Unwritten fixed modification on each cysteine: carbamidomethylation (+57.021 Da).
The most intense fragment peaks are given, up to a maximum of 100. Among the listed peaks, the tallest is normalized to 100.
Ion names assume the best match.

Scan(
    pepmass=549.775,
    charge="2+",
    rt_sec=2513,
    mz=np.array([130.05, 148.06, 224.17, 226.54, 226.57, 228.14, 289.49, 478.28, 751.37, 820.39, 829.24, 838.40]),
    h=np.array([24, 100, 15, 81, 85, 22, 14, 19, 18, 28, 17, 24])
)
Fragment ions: {"130.05": "y1-H2O+", "148.06": "y1+", "228.14": "b2+", "478.28": "b4+", "751.37": "b7+", "820.39": "b8-H2O+", "838.40": "b8+"}
Best candidate: NLIHASDSLE
Estimated probability: 0.99
Share of listed intensity explained: 53%
Backbone bonds with an ion: 5 of 9
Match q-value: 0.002
Observed mass: 1097.535 Da
Residues whose order the peaks leave open: N1-L2, I3-H4, A5-D7

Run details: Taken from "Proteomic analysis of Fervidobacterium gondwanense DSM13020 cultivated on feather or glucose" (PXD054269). The analysed material came from Fervidobacterium gondwanense DSM 13020. Sample conditions: strain: DSM 13020; genome: CP126501. Enzyme used for proteolysis: trypsin. MS instrument: Orbitrap Exploris 480.